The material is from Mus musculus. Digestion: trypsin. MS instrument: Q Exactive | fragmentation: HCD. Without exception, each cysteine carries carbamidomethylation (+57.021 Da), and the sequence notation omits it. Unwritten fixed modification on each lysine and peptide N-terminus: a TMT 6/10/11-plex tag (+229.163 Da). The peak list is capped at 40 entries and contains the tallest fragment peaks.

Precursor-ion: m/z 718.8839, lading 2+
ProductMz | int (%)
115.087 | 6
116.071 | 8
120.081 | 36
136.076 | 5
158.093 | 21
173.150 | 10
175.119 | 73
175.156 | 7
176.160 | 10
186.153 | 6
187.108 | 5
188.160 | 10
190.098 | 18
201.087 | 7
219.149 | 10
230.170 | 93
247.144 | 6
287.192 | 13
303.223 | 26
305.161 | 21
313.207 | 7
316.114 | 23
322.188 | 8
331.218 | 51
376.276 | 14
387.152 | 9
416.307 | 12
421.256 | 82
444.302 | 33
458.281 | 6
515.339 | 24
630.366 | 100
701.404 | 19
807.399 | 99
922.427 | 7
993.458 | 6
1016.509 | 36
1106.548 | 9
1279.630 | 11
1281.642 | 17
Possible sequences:
* TLADAE[Methyl]GDVFR 0.70
* TLADAEGD[Methyl]VFR 0.15
The doubt is over which residue is modified.
Protein: Methylmalonate-semialdehyde/malonate-semialdehyde dehydrogenase [acylating], mitochondrial (Aldh6a1, Q9EQ20)
Organism: Mus musculus
Neutral mass: 1435.753 Da
Peak assignments (best match): 120.081 imm(F), 158.093 y1-17, 175.119 y1, 201.087 internal E[Methyl]G, 219.149 internal VF-28, 230.170 intact tag, 247.144 internal VF, 303.223 a1, 305.161 y2-17, 316.114 internal E[Methyl]GD, 322.188 y2, 331.218 b1, 387.152 internal DAE[Methyl]G, 416.307 a2, 421.256 y3, 444.302 b2, 515.339 b3, 630.366 b4, 701.404 b5, 807.399 y7, 922.427 y8, 993.458 y9, 1016.509 b8, 1106.548 y10